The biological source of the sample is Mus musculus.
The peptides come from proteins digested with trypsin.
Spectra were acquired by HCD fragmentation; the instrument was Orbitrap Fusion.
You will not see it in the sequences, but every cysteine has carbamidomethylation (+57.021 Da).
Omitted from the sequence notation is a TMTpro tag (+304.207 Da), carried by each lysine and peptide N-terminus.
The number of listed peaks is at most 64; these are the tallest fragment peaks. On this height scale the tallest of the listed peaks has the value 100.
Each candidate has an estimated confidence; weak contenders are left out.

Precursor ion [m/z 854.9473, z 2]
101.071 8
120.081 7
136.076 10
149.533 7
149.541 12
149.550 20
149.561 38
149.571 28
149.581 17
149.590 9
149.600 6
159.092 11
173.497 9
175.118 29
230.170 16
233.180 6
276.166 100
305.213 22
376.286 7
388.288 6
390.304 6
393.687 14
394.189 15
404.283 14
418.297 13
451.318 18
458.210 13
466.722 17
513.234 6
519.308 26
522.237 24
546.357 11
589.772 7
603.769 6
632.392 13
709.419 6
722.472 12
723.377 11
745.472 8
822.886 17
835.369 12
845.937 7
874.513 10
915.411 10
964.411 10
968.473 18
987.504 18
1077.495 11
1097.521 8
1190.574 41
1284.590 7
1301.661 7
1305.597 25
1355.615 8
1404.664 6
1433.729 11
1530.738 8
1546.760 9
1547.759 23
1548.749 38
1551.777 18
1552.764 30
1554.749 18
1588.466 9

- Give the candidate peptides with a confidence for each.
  {"VDILENQAMDTR": 0.99}

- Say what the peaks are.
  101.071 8 Q immonium
120.081 7 ?
136.076 10 ?
149.533 7 ?
149.541 12 ?
149.550 20 ?
149.561 38 ?
149.571 28 ?
149.581 17 ?
149.590 9 ?
149.600 6 ?
159.092 11 ?
173.497 9 ?
175.118 29 y1
230.170 16 ?
233.180 6 ?
276.166 100 y2
305.213 22 tag ion
376.286 7 a1
388.288 6 ?
390.304 6 ?
393.687 14 ?
394.189 15 ?
404.283 14 b1
418.297 13 ?
451.318 18 ?
458.210 13 ?
466.722 17 ?
513.234 6 ?
519.308 26 b2
522.237 24 y4
546.357 11 ?
589.772 7 ?
603.769 6 ?
632.392 13 b3
709.419 6 ?
722.472 12 ?
723.377 11 ?
745.472 8 b4
822.886 17 ?
835.369 12 y7
845.937 7 parent-H2O^2+
874.513 10 b5
915.411 10 ?
964.411 10 y8
968.473 18 ?
987.504 18 ?
1077.495 11 y9
1097.521 8 ?
1190.574 41 y10
1284.590 7 ?
1301.661 7 b9-NH3
1305.597 25 y11
1355.615 8 ?
1404.664 6 ?
1433.729 11 b10
1530.738 8 ?
1546.760 9 ?
1547.759 23 ?
1548.749 38 ?
1551.777 18 ?
1552.764 30 ?
1554.749 18 ?
1588.466 9 ?

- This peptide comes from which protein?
  Glutathione S-transferase Mu 2 (Gstm2, P15626), residues 97 to 108.

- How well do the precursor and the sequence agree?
  Calculated m/z 854.9466 implies an error of +0.8 ppm.

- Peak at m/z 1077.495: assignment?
  The identity of the m/z 1077.495 peak is y9: the last 9 residues (LENQAMDTR), charge 1+.

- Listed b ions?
  b1, b2, b3, b4, b5 and b10.